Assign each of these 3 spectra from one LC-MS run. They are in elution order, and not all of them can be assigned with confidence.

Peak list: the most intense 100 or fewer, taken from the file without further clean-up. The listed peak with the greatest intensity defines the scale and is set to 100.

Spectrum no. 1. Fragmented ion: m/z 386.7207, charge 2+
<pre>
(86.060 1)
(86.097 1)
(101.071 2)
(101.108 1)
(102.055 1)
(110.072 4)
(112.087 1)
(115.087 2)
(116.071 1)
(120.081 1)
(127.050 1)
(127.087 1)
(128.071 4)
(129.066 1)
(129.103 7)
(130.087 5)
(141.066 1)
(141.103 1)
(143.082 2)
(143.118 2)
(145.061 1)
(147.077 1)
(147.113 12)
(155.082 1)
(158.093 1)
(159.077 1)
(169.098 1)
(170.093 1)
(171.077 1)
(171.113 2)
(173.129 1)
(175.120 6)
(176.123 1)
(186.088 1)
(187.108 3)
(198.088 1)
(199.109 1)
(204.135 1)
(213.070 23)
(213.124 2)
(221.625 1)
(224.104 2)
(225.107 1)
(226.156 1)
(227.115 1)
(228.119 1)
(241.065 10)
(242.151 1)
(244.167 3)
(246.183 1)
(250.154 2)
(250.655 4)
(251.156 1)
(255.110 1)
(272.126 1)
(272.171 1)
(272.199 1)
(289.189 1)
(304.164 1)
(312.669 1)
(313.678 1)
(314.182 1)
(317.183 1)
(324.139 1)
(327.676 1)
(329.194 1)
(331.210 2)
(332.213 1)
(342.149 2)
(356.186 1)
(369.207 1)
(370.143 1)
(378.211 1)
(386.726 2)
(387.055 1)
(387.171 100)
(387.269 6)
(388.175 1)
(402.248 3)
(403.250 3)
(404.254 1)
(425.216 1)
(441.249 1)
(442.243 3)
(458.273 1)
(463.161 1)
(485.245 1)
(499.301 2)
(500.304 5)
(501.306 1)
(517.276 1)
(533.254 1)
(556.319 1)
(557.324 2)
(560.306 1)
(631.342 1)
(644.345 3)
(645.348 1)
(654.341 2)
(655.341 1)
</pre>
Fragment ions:
175.120 y1
402.248 y3
517.276 y4
143.082 b2
158.093 y1-NH3
115.087 a2
378.211 prec-NH3²⁺
86.097 immonium L/I
112.087 immonium R-NH3
176.123 y1 M+1
First choice: AALDNLR (prob. 30%); else GVGQ(deam)AAIR (prob. 15%)
Different peptides fit this precursor.

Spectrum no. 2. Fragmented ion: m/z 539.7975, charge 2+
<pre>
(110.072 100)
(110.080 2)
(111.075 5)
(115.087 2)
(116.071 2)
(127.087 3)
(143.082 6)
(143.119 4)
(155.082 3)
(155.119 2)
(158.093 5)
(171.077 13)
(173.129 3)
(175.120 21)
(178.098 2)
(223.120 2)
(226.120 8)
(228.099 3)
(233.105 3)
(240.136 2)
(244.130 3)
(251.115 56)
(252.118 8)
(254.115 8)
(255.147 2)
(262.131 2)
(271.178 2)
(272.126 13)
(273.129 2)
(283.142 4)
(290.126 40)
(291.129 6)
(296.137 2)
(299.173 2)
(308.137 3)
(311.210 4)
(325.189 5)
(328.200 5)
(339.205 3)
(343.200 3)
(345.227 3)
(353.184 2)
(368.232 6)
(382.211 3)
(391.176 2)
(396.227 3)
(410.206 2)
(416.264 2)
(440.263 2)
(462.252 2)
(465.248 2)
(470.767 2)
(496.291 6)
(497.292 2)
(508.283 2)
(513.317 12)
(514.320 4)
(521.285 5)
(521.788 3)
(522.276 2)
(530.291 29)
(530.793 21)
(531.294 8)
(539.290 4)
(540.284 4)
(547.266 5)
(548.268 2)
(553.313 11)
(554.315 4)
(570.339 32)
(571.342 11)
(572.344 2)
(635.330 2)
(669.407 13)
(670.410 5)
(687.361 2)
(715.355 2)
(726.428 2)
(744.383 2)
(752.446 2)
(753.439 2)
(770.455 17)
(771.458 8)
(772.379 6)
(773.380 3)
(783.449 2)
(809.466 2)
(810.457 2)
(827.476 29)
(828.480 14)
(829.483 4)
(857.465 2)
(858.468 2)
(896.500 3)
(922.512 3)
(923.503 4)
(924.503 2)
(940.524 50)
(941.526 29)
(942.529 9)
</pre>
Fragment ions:
175.120 y1
416.264 y3
513.317 y4
570.339 y5
923.503 y10
155.082 b2
283.142 b4
158.093 y1-NH3
271.178 y2-NH3
496.291 y4-NH3
553.313 y5-NH3
547.266 b8-H2O
772.379 b10-H2O
127.087 a2
255.147 a4
530.291 prec-H2O²⁺
226.120 int(PGA)
339.205 int(PQL)
396.227 int(GPQL)
497.292 y4-NH3 M+1
514.320 y4 M+1
530.793 prec-H2O²⁺ M+1
531.294 prec-H2O²⁺ M+2
548.268 b8-H2O M+1
554.315 y5-NH3 M+1
571.342 y5 M+1
572.344 y5 M+2
773.380 b10-H2O M+1
924.503 y10 M+1
First choice: GPGAGPAGPQLR via the M+1 peak (prob. 98%)
Modifications: none; Matched intensity: 28%; Bond coverage: 6 of 11

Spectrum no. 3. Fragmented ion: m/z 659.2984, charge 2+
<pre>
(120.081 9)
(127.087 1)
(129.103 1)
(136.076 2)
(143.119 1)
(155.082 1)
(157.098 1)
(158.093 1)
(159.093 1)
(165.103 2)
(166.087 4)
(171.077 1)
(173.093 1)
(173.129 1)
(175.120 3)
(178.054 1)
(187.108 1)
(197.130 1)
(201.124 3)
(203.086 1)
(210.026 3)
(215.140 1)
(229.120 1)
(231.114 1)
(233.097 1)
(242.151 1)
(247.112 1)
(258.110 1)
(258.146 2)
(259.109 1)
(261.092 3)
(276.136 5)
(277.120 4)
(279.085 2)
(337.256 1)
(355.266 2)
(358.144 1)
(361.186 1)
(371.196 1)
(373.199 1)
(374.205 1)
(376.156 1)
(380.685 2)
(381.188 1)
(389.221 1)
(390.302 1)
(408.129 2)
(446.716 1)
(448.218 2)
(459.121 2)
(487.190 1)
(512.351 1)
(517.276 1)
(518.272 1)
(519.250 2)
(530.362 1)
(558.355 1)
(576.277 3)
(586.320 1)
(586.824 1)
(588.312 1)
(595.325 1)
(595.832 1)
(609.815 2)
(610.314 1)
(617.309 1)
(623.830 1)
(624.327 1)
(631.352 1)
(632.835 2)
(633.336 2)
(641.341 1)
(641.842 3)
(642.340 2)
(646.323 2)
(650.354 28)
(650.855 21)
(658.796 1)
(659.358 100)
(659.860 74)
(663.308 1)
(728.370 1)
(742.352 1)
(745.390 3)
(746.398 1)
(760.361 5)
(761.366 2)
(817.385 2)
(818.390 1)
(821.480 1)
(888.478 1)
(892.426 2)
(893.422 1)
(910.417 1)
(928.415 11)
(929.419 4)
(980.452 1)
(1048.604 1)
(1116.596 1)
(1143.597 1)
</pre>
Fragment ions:
166.087 y1
276.136 b2
389.221 b3
517.276 b4
646.323 b5
745.390 b6
892.426 b7
277.120 y2-H2O
259.109 b2-NH3
728.370 b6-NH3
120.081 immonium F
746.398 b6 M+1
893.422 b7 M+1
First choice: FQLQEVM(ox)MEF (prob. 98%)
Modifications: oxidation on M7; Matched intensity: 9%; Bond coverage: 7 of 9

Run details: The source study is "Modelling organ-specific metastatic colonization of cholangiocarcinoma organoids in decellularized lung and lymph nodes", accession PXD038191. The specimen is from Homo sapiens. Conditions of this sample: material: decellularized lung tissue. enzyme=trypsin. Acquisition: HCD on Orbitrap Fusion Lumos.